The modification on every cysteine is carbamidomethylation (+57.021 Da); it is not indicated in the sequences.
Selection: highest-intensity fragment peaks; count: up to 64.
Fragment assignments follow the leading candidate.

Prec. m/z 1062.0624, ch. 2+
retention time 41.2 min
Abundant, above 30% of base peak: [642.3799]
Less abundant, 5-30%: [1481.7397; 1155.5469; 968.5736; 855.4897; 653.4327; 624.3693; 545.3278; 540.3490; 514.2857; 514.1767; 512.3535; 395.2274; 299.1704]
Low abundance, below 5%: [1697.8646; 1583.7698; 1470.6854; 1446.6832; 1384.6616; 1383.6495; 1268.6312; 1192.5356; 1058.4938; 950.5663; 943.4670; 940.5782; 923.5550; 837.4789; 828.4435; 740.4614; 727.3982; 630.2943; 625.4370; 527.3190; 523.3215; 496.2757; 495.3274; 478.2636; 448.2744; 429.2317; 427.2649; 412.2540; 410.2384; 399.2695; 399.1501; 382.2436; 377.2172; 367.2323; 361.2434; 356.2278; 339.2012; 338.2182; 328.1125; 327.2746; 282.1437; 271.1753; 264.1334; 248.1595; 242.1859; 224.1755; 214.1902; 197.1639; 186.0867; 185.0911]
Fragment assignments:
mz,ion
185.0911,PS internal
186.0867,NA internal
214.1902,a2
224.1755,b2-H2O
242.1859,b2
248.1595,y2
264.1334,PPS-H2O internal
282.1437,PPS internal
299.1704,INA internal
328.1125,PDD internal
338.2182,b3-H2O
339.2012,b3-NH3
356.2278,b3
361.2434,y3
395.2274,PPSL internal
399.1501,PDDA internal
399.2695,a4
410.2384,b4-NH3
412.2540,INAI internal
427.2649,b4
429.2317,ILSD internal
448.2744,y4
496.2757,PPSLT internal
512.3535,a5
514.1767,PDDAD internal
523.3215,b5-NH3
527.3190,y5-H2O
540.3490,b5
545.3278,y5
624.3693,y6-H2O
625.4370,a6
642.3799,y6
653.4327,b6
740.4614,b7
828.4435,y8
837.4789,b8-H2O
855.4897,b8
940.5782,a9
943.4670,y9
950.5663,b9-H2O
968.5736,b9
1058.4938,y10
1155.5469,y11
1268.6312,y12
1383.6495,y13
1384.6616,y13 M+1
1470.6854,y14
1481.7397,b14
1583.7698,y15
What it could be:
#1 KINAILSDLPDDADPPSLTK, 99%
PTMs: none
Bond coverage: 16 of 19

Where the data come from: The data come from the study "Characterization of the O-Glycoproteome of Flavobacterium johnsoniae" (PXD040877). Material from Flavobacterium johnsoniae UW101 was analysed. The sample: strain: UW101; extract: SDS-PAGE gel bands, trypsin digest. The protein sample was treated with trypsin for digestion. Source instrument: Orbitrap Fusion Lumos.